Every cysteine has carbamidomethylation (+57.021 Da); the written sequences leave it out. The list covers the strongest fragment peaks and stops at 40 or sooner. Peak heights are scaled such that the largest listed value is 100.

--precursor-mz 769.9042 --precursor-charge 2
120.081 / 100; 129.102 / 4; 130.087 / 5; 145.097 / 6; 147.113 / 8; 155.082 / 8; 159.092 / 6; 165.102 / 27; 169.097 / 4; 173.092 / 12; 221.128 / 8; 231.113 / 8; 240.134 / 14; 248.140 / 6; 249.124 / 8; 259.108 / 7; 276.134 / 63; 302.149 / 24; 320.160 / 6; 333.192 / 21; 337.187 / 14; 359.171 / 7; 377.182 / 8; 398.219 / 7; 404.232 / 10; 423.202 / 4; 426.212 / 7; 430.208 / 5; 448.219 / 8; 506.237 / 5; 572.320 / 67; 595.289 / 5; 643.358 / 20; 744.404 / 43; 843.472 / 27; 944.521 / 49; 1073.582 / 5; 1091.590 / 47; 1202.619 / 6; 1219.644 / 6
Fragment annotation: 120.081: F immonium; 572.320: y5; 276.134: internal FQ; 944.521: y9; 1091.590: y10; 744.404: y7; 843.472: y8; 302.149: b3-H2O; 333.192: y2; 643.358: y6; 240.134: internal APA; 173.092: b2; 404.232: y3; 249.124: internal TF; 448.219: b4; 147.113: y1; 377.182: internal TFQ; 221.128: internal TF-CO; 155.082: b2-H2O; 231.113: internal TF-H2O; 426.212: internal PAAW; 359.171: internal TFQ-H2O; 159.092: W immonium; 1202.619: y11-NH3; 145.097: a2; 248.140: internal FQ-CO; 1219.644: y11; 320.160: b3; 1073.582: y10-H2O; 130.087: y1-NH3; 430.208: b4-H2O; 595.289: b5; 129.102: y1-H2O; 169.097: internal AP; 423.202: internal FQF
Best candidate: ATFQFTVTAPAAWK (confident, 99%)
PTMs: none
Elemental formula: C74H107N17O19
Theoretical neutral mass: 1537.7929 Da
Precursor error: +0.6 ppm
Share of listed intensity explained: 92%
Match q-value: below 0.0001
Neutral mass: 1537.794 Da
Stretches of unproven order: A1-T2, P10-A11

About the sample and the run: Organism: Microbacterium sp. Conditions of this sample: strain: HG3. The digestion used trypsin. Recorded on Q Exactive HF.